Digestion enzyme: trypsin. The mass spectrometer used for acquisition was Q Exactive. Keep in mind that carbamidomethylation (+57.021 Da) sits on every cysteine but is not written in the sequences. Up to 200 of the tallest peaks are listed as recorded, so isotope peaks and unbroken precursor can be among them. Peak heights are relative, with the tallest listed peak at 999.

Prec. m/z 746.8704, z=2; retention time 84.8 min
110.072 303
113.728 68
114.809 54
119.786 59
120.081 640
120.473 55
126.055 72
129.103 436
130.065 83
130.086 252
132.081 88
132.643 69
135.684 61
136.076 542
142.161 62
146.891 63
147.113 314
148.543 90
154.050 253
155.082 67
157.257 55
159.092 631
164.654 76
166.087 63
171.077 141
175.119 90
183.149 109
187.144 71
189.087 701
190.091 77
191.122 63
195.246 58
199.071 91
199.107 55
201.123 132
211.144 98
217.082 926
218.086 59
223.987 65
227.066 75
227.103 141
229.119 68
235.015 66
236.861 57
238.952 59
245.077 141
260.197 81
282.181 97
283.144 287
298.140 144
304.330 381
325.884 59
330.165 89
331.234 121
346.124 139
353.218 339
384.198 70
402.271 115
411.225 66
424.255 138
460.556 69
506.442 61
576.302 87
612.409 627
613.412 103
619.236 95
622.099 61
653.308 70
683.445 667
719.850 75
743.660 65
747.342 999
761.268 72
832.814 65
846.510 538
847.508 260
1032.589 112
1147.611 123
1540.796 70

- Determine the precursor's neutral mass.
  1491.726 Da, calculated as (m/z − 1.00728) × 2.

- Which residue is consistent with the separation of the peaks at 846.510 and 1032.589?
  With a residue mass of 186.079, tryptophan (W) matches the gap of 186.079.

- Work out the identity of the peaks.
  217.08 -> b2, 189.09 -> a2, 683.45 -> y7, 159.09 -> imm W, 612.41 -> y6, 136.08 -> imm Y, 846.51 -> y8, 129.10 -> y1-H2O, 353.22 -> APIA internal, 147.11 -> y1, 847.51 -> y8 13C, 130.09 -> y1-NH3, 245.08 -> ED internal, 346.12 -> b3, 1147.61 -> y10, 331.23 -> y3, 402.27 -> y4, 1032.59 -> y9, 183.15 -> PI-CO internal, 613.41 -> y6 13C, 211.14 -> PI internal, 282.18 -> API internal, 199.07 -> b2-H2O, 260.20 -> y2, 190.09 -> a2 13C, 227.07 -> ED-H2O internal, 218.09 -> b2 13C

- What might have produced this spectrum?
  SEEDWYAPIAALK 0.99

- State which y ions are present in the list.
  y1, y2, y3, y4, y6, y7, y8, y9 and y10.

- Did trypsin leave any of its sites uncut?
  None present.

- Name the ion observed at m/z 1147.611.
  m/z 1147.611 = y10; the last 10 residues (DWYAPIAALK), charge 1+.